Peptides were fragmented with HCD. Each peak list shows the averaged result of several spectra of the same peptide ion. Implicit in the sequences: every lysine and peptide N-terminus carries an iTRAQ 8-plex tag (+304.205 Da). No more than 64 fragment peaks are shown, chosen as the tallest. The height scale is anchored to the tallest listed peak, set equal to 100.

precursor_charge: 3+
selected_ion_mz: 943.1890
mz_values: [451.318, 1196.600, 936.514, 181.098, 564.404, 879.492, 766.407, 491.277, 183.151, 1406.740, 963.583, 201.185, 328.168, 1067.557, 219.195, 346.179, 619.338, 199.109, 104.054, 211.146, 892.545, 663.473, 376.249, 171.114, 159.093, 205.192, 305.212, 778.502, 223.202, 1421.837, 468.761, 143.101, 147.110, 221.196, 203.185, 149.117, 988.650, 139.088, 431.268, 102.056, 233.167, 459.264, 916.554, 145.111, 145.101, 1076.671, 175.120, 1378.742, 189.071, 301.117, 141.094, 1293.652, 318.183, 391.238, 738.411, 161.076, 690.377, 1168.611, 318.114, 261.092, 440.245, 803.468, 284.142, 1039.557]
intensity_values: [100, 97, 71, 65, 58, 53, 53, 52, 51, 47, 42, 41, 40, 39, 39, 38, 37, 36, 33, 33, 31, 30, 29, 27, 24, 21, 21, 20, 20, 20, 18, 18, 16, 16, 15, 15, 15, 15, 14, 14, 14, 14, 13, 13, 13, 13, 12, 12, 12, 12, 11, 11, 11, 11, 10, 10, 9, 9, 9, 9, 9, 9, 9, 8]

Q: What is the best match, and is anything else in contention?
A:
  AN[+0.9840]QFLGMEPLPTFIANDVIK 99%

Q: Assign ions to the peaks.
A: imm. E at 102.06, imm. M at 104.05, internal GM-CO at 161.08, internal LG at 171.11, internal PT-H2O at 181.10, internal PL-CO at 183.15, internal GM at 189.07, internal PT at 199.11, internal PL at 211.15, internal ME at 261.09, internal AND at 301.12, tag ion at 305.21, internal GME at 318.11, internal FLG at 318.18, internal PTF-H2O at 328.17, internal PTF at 346.18, b1 at 376.25, y1 at 451.32, internal LPTF at 459.26, b2 at 491.28, y2 at 564.40, b3 at 619.34, y3 at 663.47, a4 at 738.41, b4 at 766.41, y4 at 778.50, b5 at 879.49, y5 at 892.55, b6 at 936.51, y6 at 963.58, a7 at 1039.56, b7 at 1067.56, y7 at 1076.67, a8 at 1168.61, b8 at 1196.60, b9 at 1293.65, a10 at 1378.74, b10 at 1406.74, y10 at 1421.84

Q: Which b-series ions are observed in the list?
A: b1, b2, b3, b4, b5, b6, b7, b8, b9 and b10.

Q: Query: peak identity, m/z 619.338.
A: You are looking at b3 at m/z 619.338, which corresponds to the first 3 residues (ANQ), charge 1+.

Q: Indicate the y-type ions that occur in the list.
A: y1, y2, y3, y4, y5, y6, y7 and y10.